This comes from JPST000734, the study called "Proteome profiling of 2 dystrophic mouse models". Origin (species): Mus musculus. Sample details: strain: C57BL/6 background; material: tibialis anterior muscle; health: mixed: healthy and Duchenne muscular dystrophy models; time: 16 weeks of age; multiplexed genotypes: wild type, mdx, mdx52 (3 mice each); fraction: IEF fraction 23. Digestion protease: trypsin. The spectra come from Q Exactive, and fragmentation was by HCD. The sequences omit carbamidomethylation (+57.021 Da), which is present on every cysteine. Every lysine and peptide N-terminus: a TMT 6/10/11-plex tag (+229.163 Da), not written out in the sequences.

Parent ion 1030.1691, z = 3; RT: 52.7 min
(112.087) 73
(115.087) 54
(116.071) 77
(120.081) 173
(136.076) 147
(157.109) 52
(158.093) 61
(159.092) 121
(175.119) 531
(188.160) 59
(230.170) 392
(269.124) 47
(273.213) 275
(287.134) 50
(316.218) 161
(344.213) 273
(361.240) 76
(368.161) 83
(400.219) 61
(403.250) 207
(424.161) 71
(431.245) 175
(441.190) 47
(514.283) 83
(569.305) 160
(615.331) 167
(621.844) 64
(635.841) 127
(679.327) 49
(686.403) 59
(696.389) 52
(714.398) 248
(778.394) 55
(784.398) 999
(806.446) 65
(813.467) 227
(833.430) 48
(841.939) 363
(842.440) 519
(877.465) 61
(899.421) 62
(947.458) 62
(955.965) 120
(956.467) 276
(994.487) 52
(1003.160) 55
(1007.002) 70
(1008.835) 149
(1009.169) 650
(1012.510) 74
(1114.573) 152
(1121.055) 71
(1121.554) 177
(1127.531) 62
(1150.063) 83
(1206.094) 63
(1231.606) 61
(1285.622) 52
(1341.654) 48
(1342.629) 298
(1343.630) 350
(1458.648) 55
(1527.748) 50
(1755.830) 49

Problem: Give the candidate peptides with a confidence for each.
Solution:
1. NSM[+15.9949]TVVWDRPTVDGGSEIN[+0.9840]GYFLER (very strong)

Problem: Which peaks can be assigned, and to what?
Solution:
| m/z | ion |
|---|---|
| 112.087 | imm(R-NH3) |
| 120.081 | imm(F) |
| 136.076 | imm(Y) |
| 157.109 | y1-H2O |
| 158.093 | y1-NH3 |
| 159.092 | imm(W) |
| 175.119 | y1 |
| 230.170 | intact tag |
| 287.134 | y2-NH3 |
| 316.218 | a1 |
| 344.213 | b1 |
| 368.161 | int(GYF) |
| 400.219 | y3-NH3 |
| 403.250 | a2 |
| 431.245 | b2 |
| 514.283 | b3-CH4SO |
| 615.331 | b4-CH4SO |
| 679.327 | b4 |
| 714.398 | b5-CH4SO |
| 778.394 | b5 |
| 784.398 | y6 |
| 813.467 | b6-CH4SO |
| 877.465 | b6 |
| 899.421 | y7 |
| 947.458 | y17-NH3^2 |
| 955.965 | y17^2 |
| 1008.835 | parent-CH4SO^3 |
| 1012.510 | y8 |
| 1114.573 | b8-CH4SO |
| 1342.629 | y12 |
| 1343.630 | y12 M+1 |

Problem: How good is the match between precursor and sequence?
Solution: Since the calculated m/z is 1030.1676, the error works out to +1.4 ppm.

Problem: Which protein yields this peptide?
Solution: Titin (Ttn, A2ASS6), residues 28869 to 28893.

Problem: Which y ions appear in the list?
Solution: y1, y6, y7, y8, y12 and y17.

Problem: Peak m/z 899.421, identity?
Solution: m/z 899.421 corresponds to y7, i.e. the last 7 residues (NGYFLER), charge 1+.